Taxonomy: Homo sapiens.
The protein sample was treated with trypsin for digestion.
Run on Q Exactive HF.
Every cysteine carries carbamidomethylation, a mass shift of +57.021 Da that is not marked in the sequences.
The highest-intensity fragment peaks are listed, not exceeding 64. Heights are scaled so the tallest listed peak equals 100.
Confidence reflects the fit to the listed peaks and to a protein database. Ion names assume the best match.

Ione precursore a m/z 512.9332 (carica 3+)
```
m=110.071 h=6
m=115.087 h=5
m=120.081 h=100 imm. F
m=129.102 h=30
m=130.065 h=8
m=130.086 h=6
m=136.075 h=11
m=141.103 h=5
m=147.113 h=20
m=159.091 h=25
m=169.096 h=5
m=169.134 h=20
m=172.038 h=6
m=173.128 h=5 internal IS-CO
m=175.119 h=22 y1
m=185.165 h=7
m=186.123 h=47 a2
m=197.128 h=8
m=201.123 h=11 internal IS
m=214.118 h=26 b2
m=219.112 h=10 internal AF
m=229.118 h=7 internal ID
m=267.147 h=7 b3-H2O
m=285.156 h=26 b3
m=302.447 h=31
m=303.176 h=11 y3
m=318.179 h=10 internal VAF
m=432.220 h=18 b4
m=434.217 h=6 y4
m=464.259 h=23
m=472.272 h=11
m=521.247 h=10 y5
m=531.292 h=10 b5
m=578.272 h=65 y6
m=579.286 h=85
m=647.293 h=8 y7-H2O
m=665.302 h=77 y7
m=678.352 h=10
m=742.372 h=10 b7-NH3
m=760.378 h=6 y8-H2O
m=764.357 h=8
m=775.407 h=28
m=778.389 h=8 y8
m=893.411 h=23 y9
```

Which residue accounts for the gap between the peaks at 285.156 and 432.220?
Between the peaks lies a gap of 147.064, matching phenylalanine (F), for which the residue mass is 147.068.

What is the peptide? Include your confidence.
{"NVAFVIDISGSMAGR": "very high, 99%"}

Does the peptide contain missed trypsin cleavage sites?
None were missed.

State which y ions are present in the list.
y1, y3, y4, y5, y6, y7, y8 and y9.

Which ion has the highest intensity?
m/z 120.081 represents imm. F, namely the immonium ion of phenylalanine.